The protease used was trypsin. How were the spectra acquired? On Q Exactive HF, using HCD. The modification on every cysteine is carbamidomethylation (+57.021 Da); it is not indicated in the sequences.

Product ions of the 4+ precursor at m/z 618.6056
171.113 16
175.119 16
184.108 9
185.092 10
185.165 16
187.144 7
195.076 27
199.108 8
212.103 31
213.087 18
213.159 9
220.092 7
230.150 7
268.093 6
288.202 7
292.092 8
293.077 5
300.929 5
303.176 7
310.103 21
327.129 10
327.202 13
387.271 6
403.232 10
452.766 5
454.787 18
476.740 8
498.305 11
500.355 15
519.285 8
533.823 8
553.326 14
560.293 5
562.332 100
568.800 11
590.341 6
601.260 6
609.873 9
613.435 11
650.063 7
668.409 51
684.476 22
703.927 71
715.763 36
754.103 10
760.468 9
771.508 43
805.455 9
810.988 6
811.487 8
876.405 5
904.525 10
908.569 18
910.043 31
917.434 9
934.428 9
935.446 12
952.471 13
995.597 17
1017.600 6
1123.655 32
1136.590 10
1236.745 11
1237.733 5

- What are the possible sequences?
  NPDPTKPTTIAVIGASHSAILVLR, near certain, 99%

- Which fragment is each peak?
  {"171.113": "internal AV", "175.119": "y1", "184.108": "a2", "185.092": "internal PD-CO", "185.165": "internal VI-CO", "195.076": "b2-NH3", "199.108": "internal PT", "212.103": "b2", "213.087": "internal PD", "213.159": "internal VI", "230.150": "internal TK", "288.202": "y2", "310.103": "b3-NH3", "327.129": "b3", "327.202": "internal PTK", "387.271": "y3", "454.787": "y8 2+", "476.740": "b9 2+", "498.305": "y9 2+", "500.355": "y4", "533.823": "y10 2+", "553.326": "y11-H2O 2+", "562.332": "y11 2+", "568.800": "b11 2+", "609.873": "y12-H2O 2+", "613.435": "y5", "668.409": "y13 2+", "684.476": "y6", "703.927": "y14 2+", "715.763": "y21 3+", "754.103": "y22 3+", "760.468": "y15 2+", "771.508": "y7", "810.988": "y16 2+", "811.487": "y16 2+ iso1", "908.569": "y8", "910.043": "y18 2+", "935.446": "b9-NH3", "952.471": "b9", "995.597": "y9", "1123.655": "y11", "1136.590": "b11", "1236.745": "y12"}

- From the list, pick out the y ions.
  y1, y2, y3, y4, y5, y6, y7, y8, y9, y10, y11, y12, y13, y14, y15, y16, y18, y21 and y22.